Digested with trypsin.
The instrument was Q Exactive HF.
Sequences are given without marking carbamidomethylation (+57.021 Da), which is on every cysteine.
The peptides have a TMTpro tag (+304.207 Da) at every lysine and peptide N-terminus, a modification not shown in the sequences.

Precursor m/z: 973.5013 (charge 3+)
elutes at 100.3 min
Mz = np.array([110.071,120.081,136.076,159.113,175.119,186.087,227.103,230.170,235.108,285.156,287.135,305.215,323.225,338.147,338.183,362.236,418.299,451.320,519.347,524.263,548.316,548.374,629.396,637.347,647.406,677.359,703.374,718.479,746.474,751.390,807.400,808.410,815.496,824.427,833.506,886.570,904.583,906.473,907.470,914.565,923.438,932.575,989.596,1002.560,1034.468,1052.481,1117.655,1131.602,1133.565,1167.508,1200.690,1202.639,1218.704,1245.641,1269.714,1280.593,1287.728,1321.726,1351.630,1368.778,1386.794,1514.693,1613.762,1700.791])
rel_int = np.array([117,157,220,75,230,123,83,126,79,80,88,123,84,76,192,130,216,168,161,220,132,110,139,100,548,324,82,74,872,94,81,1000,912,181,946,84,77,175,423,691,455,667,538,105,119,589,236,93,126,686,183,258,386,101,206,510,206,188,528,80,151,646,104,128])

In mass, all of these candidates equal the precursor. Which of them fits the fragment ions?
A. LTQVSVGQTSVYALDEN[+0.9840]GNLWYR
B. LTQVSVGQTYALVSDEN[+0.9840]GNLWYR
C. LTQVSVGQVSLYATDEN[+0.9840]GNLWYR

Best fit: A

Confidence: 99%
Fragment ions: imm. Y 136.076; y1 175.119; int GQ 186.087; int YA 235.108; int VGQ 285.156; int GQT 287.135; intact tag 305.215; y2 338.183; b1 418.299; b2 519.347; y3 524.263; b3-H2O 629.396; y4 637.347; b3 647.406; a4 718.479; b4 746.474; y5 751.390; y6 808.410; b5-H2O 815.496; b5 833.506; a6 904.583; b6-H2O 914.565; y7 923.438; b6 932.575; b7 989.596; y8-H2O 1034.468; y8 1052.481; b8 1117.655; y9 1167.508; b9-H2O 1200.690; b9 1218.704; y10 1280.593; b10-H2O 1287.728; y11 1351.630; b11-H2O 1386.794; y12 1514.693; y13 1613.762; y14 1700.791